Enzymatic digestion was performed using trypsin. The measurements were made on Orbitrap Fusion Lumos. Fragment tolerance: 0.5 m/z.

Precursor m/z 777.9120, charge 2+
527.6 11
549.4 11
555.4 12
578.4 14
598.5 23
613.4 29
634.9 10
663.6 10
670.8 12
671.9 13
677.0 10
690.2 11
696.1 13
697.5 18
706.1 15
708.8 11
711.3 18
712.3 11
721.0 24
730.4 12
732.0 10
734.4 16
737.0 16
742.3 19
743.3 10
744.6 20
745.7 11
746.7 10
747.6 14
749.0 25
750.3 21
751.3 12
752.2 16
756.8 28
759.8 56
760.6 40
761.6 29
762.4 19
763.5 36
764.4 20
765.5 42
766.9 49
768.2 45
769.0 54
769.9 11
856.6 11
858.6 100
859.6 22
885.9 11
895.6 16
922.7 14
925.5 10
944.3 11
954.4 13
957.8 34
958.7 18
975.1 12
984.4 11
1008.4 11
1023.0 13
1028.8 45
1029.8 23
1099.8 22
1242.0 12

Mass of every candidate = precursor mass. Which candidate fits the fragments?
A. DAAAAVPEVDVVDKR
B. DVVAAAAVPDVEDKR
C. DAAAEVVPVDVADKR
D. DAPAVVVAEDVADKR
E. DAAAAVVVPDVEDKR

B

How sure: 98%
Explained peaks: 858.6 -> y7, 769.0 -> prec-18^2, 1028.8 -> y9, 957.8 -> y8, 761.6 -> y6, 598.5 -> b7, 1029.8 -> y9 iso1, 1099.8 -> y10, 859.6 -> y7 iso1, 697.5 -> b8, 958.7 -> y8 iso1, 527.6 -> b6